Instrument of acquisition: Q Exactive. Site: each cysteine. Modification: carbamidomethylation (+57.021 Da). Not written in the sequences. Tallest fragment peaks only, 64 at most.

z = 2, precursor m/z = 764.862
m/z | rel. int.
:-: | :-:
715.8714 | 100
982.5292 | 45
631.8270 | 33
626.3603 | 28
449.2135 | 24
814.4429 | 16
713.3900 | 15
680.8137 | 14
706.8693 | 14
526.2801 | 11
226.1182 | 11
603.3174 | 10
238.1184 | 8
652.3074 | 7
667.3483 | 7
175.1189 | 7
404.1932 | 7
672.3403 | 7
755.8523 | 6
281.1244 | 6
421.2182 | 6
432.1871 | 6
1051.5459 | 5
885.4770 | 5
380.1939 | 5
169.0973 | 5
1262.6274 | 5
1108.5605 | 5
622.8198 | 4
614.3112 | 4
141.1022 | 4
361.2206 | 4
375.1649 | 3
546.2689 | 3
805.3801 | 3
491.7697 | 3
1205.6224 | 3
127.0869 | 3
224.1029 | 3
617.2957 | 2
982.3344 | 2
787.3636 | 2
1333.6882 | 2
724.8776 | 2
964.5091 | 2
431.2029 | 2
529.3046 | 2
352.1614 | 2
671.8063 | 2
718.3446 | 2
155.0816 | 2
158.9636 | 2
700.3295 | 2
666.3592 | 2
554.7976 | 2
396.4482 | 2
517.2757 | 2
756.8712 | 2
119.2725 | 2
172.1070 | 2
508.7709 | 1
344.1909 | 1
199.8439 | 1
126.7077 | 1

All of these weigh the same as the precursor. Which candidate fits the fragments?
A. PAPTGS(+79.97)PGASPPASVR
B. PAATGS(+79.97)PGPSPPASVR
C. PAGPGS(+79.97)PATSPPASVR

C

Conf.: 99%
What each peak is: 715.8714 [p-H3PO4(2+)], 982.5292 [y10], 631.8270 [y14-H3PO4(2+)], 626.3603 [y6], 449.2135 [b6-H3PO4], 814.4429 [y8], 713.3900 [y7], 680.8137 [y14(2+)], 526.2801 [y11-H3PO4(2+)], 226.1182 [b3], 603.3174 [y13-H3PO4(2+)], 652.3074 [y13(2+)], 667.3483 [y15-H3PO4(2+)], 175.1189 [y1], 755.8523 [p-H2O(2+)], 1051.5459 [y11-H3PO4], 885.4770 [y9], 380.1939 [b5], 169.0973 [b2], 1108.5605 [y12-H3PO4], 141.1022 [a2], 361.2206 [y3], 546.2689 [b7-H3PO4], 805.3801 [b10-H3PO4], 491.7697 [y10(2+)], 1205.6224 [y13-H3PO4], 127.0869 [internal-GP-CO], 617.2957 [b8-H3PO4], 1333.6882 [y15-H3PO4], 964.5091 [y10-H2O], 529.3046 [y5], 671.8063 [y14-H2O(2+)], 718.3446 [b9-H3PO4], 155.0816 [internal-GP], 554.7976 [y12-H3PO4(2+)], 344.1909 [y3-NH3]